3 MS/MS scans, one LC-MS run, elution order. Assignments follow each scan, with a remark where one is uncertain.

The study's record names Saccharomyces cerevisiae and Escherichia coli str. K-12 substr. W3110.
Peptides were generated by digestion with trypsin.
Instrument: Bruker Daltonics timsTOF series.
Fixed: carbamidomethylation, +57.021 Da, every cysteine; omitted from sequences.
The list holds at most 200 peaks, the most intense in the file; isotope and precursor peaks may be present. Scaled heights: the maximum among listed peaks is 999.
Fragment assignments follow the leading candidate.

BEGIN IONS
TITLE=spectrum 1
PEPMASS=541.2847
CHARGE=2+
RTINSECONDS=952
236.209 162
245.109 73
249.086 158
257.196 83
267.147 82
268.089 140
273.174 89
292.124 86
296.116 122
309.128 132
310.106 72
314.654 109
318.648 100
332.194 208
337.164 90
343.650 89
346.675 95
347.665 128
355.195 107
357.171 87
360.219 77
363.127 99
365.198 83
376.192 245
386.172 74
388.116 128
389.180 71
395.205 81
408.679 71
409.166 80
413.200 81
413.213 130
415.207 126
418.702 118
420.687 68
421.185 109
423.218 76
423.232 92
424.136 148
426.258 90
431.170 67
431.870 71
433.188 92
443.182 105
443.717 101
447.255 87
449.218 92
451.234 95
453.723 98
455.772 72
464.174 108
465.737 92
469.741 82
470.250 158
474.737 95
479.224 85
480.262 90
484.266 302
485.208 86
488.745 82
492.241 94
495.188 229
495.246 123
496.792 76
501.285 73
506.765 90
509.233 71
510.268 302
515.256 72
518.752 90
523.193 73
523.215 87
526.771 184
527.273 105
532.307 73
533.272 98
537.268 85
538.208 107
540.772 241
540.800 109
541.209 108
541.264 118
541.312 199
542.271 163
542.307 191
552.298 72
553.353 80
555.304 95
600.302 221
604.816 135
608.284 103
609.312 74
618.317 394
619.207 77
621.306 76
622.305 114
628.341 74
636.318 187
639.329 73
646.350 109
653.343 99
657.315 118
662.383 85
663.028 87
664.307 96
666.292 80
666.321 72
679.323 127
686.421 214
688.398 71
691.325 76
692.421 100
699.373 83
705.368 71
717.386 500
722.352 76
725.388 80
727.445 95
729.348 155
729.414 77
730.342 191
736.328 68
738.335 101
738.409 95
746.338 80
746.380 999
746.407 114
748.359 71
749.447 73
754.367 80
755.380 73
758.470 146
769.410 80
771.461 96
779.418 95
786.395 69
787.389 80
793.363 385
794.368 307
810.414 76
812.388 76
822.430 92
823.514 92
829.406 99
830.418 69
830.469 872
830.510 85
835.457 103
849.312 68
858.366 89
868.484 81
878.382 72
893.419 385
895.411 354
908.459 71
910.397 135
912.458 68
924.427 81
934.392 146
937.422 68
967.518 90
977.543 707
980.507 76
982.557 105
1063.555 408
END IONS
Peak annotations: 646.350 [y_5] | 717.386 [y_6] | 830.469 [y_7] | 967.518 [y_8] | 484.266 [y_8^2+] | 365.198 [b_3] | 537.268 [b_5] | 628.341 [y_5-18] | 699.373 [y_6-18]
Best hit: NHIATLQER
How sure: tentative

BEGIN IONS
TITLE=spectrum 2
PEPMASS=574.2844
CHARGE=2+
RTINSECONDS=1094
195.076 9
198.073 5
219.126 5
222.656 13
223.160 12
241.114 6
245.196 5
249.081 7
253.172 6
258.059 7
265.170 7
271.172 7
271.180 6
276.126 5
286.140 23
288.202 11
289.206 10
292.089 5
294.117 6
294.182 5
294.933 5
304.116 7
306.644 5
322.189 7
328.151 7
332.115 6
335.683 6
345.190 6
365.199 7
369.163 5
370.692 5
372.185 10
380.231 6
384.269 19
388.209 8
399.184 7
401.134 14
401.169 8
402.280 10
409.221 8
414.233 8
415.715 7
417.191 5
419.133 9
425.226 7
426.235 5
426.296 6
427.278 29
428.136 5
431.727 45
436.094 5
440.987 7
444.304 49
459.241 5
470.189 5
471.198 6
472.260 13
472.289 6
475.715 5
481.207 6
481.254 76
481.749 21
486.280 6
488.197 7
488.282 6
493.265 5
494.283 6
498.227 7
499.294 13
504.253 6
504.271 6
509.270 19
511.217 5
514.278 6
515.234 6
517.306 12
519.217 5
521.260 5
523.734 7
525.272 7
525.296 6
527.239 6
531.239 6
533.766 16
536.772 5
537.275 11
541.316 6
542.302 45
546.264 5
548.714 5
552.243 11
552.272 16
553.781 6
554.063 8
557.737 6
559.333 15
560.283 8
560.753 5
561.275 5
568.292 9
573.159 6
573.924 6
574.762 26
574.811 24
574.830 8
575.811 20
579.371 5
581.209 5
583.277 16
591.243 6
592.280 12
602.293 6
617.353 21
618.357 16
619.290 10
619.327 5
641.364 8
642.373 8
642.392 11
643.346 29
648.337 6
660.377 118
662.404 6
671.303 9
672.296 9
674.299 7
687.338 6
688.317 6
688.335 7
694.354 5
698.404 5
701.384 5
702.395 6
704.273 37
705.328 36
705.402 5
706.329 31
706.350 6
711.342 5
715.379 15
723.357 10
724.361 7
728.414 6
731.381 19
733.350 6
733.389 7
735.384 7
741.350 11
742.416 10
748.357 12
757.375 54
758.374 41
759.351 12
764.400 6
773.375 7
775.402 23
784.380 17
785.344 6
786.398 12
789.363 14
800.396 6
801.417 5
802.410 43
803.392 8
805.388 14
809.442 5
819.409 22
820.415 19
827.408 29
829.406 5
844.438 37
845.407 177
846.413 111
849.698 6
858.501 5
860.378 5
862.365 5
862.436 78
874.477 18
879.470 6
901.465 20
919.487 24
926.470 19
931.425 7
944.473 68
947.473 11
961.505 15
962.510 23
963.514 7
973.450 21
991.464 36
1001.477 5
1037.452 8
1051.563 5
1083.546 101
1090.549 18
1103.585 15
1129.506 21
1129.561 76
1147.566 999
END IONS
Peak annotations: none
Best hit: unassigned

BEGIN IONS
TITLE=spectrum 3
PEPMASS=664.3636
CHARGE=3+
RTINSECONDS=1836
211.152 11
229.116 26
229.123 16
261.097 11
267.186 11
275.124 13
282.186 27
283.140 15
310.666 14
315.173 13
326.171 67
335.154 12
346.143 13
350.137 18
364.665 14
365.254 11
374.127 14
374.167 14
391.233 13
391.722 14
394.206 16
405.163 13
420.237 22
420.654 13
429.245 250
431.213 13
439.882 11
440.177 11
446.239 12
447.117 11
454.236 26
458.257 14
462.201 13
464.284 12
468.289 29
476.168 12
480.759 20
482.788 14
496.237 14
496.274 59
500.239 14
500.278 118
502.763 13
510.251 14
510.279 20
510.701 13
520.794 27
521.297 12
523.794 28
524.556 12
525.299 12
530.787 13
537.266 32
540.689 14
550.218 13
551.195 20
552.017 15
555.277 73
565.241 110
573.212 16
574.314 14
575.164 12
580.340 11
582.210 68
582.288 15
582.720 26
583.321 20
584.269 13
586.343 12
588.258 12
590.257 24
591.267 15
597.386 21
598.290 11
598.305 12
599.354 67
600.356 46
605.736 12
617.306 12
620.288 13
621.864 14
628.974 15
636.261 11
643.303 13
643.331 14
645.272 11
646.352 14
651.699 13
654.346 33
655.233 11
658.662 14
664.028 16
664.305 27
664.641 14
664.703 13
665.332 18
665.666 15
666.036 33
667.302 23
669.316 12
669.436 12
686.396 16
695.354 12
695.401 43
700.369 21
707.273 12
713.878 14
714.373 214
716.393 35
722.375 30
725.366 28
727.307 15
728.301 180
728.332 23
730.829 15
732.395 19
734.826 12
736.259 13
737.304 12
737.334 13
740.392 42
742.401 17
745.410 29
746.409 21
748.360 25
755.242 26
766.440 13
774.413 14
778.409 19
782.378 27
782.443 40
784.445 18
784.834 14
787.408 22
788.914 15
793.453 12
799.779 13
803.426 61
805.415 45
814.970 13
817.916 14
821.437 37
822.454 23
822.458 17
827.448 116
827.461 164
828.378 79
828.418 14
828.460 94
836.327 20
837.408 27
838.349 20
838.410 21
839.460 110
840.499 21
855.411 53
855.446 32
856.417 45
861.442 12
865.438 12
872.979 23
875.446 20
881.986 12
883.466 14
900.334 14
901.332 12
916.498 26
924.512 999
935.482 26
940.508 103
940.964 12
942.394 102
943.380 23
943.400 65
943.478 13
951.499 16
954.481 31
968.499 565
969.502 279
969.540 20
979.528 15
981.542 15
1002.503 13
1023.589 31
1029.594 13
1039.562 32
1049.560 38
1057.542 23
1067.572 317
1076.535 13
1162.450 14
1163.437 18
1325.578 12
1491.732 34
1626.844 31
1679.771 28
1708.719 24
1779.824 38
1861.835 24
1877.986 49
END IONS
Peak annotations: none
Best hit: no confident match